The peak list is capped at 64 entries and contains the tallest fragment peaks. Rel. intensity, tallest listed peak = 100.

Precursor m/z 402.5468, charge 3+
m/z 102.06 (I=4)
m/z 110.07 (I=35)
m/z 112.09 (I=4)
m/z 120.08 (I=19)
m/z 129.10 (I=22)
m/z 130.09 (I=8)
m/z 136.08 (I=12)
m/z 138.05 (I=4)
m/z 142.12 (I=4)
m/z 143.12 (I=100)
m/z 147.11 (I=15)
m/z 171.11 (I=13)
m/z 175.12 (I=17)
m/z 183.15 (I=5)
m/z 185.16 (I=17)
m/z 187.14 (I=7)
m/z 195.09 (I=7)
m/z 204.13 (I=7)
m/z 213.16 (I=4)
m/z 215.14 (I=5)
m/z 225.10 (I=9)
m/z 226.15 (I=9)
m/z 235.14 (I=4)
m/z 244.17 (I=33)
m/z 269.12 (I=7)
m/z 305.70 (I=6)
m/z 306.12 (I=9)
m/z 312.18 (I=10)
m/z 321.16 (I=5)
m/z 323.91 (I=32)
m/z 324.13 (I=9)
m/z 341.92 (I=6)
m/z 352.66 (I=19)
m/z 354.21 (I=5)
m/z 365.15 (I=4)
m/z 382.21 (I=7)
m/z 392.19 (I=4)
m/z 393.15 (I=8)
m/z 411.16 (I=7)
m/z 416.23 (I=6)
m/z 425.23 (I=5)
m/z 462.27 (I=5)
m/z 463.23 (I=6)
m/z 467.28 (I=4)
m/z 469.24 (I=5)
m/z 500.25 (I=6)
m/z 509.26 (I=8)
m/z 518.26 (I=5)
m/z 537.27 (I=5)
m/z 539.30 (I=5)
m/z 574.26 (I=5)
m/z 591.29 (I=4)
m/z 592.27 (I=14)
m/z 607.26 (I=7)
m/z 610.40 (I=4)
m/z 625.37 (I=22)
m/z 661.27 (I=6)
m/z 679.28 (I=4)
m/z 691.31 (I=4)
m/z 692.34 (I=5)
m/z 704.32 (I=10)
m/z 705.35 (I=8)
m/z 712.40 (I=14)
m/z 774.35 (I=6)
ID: GIEGHSPGNLPK [very strong]
Mods: none
Share of listed intensity explained: 50%
Species: Homo sapiens
Marked peaks:
a2	143.12
H immonium	110.07
y2	244.17
y1-H2O	129.10
y6	625.37
y1	147.11
y7	712.40
b2	171.11
int. EGH	324.13
int. EGH-H2O	306.12
y2-H2O	226.15
y10-H2O 2+	509.26
y1-NH3	130.09
int. PGN	269.12
int. PGNL	382.21
int. EGHS	411.16
y8-H2O 2+	416.23
y8 2+	425.23
y10 2+	518.26
E immonium	102.06

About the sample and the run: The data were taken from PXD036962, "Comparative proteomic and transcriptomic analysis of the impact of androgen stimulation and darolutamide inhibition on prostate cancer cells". The sample under study is from Homo sapiens. Experimental condition: strain: VCaP; material: prostate cancer cell line. Proteolysis was carried out with trypsin. Fragment spectra were generated by HCD and measured on Q Exactive Plus.